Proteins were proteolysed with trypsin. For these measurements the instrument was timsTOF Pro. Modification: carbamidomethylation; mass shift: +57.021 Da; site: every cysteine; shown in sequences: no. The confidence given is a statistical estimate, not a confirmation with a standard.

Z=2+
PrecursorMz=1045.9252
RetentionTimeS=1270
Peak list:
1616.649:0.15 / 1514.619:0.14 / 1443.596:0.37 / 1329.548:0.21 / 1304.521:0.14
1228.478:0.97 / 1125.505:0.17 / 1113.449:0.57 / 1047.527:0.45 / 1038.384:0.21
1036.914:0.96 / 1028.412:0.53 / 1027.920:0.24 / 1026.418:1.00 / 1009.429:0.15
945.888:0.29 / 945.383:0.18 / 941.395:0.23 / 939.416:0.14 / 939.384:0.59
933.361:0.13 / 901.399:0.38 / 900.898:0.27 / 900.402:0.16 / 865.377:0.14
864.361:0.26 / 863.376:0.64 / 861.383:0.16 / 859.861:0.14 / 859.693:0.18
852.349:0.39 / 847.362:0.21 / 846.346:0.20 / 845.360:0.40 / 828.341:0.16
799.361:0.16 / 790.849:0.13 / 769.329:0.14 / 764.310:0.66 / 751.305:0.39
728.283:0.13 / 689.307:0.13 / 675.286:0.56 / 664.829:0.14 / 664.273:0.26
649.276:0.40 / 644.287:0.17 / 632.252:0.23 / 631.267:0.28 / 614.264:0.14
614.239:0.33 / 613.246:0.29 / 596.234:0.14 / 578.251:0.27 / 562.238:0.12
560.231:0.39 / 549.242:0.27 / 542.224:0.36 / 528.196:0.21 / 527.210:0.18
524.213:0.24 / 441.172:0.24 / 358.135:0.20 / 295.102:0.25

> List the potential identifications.
1. SNSSTTADVDSSSTSDCDVR: almost certain, 99%

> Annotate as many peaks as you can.
y(9) 1026.42, y(11) 1228.48, precursor-H2O^2 1036.91, b(8) 764.31, b(9) 863.38, y(8) 939.38, y(10) 1113.45, b(9)-H2O 845.36, b(7) 649.28, y(6) 751.31, b(6)-H2O 560.23, y(7) 852.35, y(18)^2 iso1 945.89, b(7)-H2O 631.27, y(4) 549.24, y(5) 664.27, b(7)-NH3 632.25, b(4)-H2O 358.14, b(9)-NH3 846.35, y(18)^2 945.38

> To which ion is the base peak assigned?
The signal at m/z 1026.418 is annotated y(9): the last 9 residues (SSTSDCDVR), charge 1+.

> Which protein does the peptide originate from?
REST corepressor (EDS130_LOCUS12222, A0A814WBU9, Adineta ricciae), residues 11 to 30 (shared; other genes: 1).

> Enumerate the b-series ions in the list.
b7, b8 and b9.

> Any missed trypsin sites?
Zero missed sites.